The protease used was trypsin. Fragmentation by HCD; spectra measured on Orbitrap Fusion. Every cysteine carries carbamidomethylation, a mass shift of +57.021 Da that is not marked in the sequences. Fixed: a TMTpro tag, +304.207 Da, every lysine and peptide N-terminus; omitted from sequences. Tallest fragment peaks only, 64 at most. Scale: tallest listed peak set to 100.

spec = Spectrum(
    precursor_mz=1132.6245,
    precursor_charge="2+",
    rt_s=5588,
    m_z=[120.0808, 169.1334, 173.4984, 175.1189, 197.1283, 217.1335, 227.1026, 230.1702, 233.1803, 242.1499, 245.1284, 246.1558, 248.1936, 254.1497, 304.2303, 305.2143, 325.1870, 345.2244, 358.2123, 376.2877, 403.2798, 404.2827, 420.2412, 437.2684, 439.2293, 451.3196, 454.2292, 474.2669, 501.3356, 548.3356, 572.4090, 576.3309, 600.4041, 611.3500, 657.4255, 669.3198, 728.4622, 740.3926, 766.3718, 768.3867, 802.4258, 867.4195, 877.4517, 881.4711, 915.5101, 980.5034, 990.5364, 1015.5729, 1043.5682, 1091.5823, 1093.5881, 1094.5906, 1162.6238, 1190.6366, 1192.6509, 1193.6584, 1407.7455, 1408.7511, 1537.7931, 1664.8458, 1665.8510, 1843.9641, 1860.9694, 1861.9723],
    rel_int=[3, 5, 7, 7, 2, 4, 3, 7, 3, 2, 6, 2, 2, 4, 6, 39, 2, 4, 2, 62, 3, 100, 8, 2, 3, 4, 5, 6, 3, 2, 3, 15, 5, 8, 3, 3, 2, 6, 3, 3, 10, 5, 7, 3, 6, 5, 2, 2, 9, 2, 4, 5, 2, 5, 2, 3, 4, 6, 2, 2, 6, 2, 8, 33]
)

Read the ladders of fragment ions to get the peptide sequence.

The precursor has m/z 1132.6245 and charge 2+, which gives a neutral mass of 2263.234 Da.

y series | from C-terminus | start H2O + H+ (19.018):
y1 175.1189: +156.1011 = R
y2 246.1558: +71.0369 = A
y3 345.2244: +99.0686 = V
y4 474.2669: +129.0425 = E
y6 766.3718: +292.1049 = tentatively E + Y, order unknown
y7 867.4195: +101.0477 = T
y8 980.5034: +113.0839 = L/I
y9 1093.5881: +113.0847 = L/I
y10 1192.6509: +99.0628 = V
y12 1407.7455: +215.0946 = tentatively N + T, or Q + S, order unknown
y? 1664.8458: +257.1003 = tentatively A + W, or C(+57.02) + P, or E + Q, order unknown
y? 1860.9694: +196.1236 = tentatively P + V, order unknown
What remains between the final y ion and the whole peptide (MH+)? 403.27 = V with the terminal +304.21

For the b series, read from the N-terminus and start from a proton (1.007):
b1 404.2827: +403.2754 = V with the terminal +304.21
b2 501.3356: +97.0529 = P
b3 600.4041: +99.0685 = V
b4 657.4255: +57.0214 = G
b5 728.4622: +71.0367 = A

Joining the ladders at b 728.4622 and y 1407.7455: 129.04 = E

What the steps support is VPVGAE<215.0946>VLLT<292.1049>EVAR; they leave the rest open. I and L are not distinguished.

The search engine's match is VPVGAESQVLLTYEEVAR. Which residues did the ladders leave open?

The gap of 215.0946 is SQ, calculated 215.091.
The gap of 292.1049 is YE, calculated 292.106.
The peptide's calculated mass is 2263.238 Da.

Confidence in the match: almost certain
Fragment annotation:
internal PV-CO: 169.1334
y1: 175.1189
internal PV: 197.1283
y2: 246.1558
internal PVG: 254.1497
tag ion: 305.2143
internal PVGA: 325.1870
y3: 345.2244
a1: 376.2877
b1: 404.2827
internal PVGAE: 454.2292
y4: 474.2669
b2: 501.3356
a3: 572.4090
b3: 600.4041
b4: 657.4255
b5: 728.4622
y6: 766.3718
y7: 867.4195
y8: 980.5034
y9: 1093.5881
y9 M+1: 1094.5906
y10: 1192.6509
y10 M+1: 1193.6584
y12: 1407.7455
y12 M+1: 1408.7511
y15: 1664.8458
y17: 1860.9694